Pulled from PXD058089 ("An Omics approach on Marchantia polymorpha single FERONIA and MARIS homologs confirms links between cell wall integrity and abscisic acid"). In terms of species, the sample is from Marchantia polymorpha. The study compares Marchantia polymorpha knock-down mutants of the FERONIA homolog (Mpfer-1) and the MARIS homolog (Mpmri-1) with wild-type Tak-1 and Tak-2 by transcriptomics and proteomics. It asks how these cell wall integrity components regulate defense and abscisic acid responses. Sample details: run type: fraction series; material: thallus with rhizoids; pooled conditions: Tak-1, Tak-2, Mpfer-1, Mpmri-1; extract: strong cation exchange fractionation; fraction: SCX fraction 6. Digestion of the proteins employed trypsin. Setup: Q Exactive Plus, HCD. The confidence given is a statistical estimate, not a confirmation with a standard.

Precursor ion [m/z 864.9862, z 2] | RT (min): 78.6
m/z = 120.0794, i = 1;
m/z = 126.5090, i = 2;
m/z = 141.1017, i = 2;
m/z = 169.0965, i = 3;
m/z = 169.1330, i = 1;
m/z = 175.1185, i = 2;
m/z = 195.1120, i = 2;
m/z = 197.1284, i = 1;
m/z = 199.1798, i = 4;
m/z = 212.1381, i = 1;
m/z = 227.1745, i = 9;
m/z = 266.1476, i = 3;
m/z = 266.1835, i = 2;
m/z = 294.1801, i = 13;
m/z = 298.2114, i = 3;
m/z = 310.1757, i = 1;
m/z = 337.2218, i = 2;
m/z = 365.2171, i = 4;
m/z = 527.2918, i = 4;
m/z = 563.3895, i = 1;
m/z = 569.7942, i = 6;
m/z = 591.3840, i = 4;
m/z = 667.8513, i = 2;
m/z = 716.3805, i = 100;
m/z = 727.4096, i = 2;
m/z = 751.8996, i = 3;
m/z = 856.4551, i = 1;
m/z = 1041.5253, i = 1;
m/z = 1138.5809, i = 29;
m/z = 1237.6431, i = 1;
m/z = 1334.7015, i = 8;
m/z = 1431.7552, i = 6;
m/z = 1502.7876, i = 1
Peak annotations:
* 141.1017 = int. AP-CO
* 169.0965 = int. AP
* 169.1330 = int. PV-CO
* 175.1185 = y1+
* 195.1120 = int. PP
* 197.1284 = int. PV
* 199.1798 = a2+
* 227.1745 = b2+
* 266.1476 = int. APP
* 294.1801 = int. PPV
* 298.2114 = b3+
* 365.2171 = int. APPV
* 527.2918 = y5+
* 563.3895 = a6+
* 569.7942 = y11++
* 591.3840 = b6+
* 667.8513 = y13++
* 716.3805 = y14++
* 727.4096 = y7+
* 751.8996 = y15++
* 856.4551 = y8+
* 1041.5253 = y10+
* 1138.5809 = y11+
* 1237.6431 = y12+
* 1334.7015 = y13+
* 1431.7552 = y14+
* 1502.7876 = y15+
Rank 1: LLAPPVPGQESLPSPAR (near certain)
Chemical formula: C78H129N21O23
Monoisotopic mass: 1727.9570 Da
Precursor error: +0.5 ppm
Intensity explained: 96%
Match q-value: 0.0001